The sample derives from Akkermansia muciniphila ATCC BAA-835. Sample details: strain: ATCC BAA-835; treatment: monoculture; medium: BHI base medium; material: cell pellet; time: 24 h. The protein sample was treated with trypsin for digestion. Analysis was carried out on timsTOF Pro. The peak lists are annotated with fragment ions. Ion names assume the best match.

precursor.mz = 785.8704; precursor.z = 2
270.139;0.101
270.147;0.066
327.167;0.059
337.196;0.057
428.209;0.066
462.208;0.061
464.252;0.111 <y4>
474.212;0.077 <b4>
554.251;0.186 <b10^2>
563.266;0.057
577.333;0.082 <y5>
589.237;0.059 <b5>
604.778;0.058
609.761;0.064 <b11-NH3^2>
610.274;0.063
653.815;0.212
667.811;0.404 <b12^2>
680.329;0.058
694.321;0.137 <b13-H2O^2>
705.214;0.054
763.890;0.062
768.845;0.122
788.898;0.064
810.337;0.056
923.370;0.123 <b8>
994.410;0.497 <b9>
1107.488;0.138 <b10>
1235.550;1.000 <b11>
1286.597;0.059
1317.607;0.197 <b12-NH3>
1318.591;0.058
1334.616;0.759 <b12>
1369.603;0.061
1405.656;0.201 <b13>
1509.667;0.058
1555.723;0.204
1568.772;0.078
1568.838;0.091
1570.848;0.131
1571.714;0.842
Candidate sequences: {"TEDKDGYNAIQVAF": "99%"}
Elemental formula: C69H103N17O25
Calculated mass: 1569.7311 Da
Matched intensity: 59%
Bonds covered: 8 of 13
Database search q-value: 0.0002
Measured neutral mass: 1569.726 Da
Specificity: one end was not made by the enzyme
Stretches of unproven order: T1-K4, G6-N8